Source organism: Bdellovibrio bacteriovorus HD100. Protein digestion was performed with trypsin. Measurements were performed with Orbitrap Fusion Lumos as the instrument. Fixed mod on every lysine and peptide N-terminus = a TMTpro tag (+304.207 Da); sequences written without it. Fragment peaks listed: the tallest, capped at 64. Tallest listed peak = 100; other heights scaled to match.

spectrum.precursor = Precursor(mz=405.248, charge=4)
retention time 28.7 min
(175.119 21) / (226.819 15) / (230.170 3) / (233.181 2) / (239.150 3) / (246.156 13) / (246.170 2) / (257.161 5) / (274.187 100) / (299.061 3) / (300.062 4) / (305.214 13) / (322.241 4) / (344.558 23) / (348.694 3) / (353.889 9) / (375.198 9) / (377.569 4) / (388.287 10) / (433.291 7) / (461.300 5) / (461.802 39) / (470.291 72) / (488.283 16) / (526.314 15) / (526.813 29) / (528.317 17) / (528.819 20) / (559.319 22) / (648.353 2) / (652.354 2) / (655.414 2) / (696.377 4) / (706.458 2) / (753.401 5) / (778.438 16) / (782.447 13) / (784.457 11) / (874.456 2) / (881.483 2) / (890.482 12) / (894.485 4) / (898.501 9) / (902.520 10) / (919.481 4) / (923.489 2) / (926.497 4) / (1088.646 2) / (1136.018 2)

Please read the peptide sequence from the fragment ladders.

For precursor m/z 405.248 and charge 4+: neutral mass 1616.963 Da.

The y series goes from the C-terminus, and its starting value is water plus a proton (19.018):
y1 175.119: +156.101 = R
y2 246.156: +71.037 = A
y3 375.198: +129.042 = E
y4 488.283: +113.085 = L/I
y5 559.319: +71.036 = A
y6 696.377: +137.058 = H
y7 753.401: +57.024 = G
End of the y ladder to MH+: 864.57 = a gap consistent with K(+304.21) + Q, after taking off the terminal +304.21

Sequence with mass gaps: {864.57}GHALEAR. Mass does not tell L from I, so L stands for either.

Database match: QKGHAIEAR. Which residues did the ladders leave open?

- (+304.21)-QK(+304.21): calculated 864.568, observed 864.57
Peptide mass: 1616.961 Da (calculated).

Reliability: very strong, 99%
Fragment ions: {"y1": 175.12, "y2": 246.16, "y3": 375.20, "y4": 488.28, "y5": 559.32, "y6": 696.38, "y6²⁺": 348.69, "y7": 753.40, "b2²⁺": 433.29, "b3²⁺": 461.80, "b4³⁺": 353.89, "b5³⁺": 377.57, "tag ion": 305.21}